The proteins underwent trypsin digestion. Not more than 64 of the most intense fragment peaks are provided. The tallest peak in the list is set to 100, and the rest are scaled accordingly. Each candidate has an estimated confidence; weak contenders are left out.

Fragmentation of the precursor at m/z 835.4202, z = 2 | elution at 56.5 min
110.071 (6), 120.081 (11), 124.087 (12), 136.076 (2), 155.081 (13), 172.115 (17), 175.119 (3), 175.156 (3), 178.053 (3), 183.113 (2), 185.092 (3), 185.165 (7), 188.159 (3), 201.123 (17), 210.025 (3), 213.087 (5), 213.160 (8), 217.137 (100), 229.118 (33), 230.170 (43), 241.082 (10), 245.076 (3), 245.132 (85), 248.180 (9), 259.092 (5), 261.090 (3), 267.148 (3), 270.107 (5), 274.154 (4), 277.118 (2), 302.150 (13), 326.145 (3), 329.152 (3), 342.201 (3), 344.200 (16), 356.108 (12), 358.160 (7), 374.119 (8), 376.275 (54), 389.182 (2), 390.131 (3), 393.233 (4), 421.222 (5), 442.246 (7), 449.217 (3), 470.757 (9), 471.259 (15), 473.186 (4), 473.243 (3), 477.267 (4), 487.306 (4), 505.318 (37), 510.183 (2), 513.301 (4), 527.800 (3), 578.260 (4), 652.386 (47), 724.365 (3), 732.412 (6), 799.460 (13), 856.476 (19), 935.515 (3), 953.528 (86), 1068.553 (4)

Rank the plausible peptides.
#1 MLVEEDPGFFEK[TMT6plex]: near certain, 99%

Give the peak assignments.
mz,ion
376.275,y1
505.318,y2
652.386,y3
799.460,y4
856.476,y5
953.528,y6
477.267,y6++
1068.553,y7
245.132,b2
344.200,b3
473.243,b4
487.306,y2-H2O
935.515,y6-H2O
217.137,a2
155.081,int PG
185.092,int DP-CO
185.165,int LV-CO
201.123,int VE-CO
213.087,int DP
213.160,int LV
229.118,int VE
241.082,int EE-H2O
245.076,int ED
259.092,int EE
270.107,int DPG
277.118,int FE
302.150,int PGF
342.201,int LVE
356.108,int EED-H2O
358.160,int VEE
374.119,int EED
449.217,int PGFF
473.186,int VEED
578.260,int PGFFE
120.081,F immonium
230.170,cleaved tag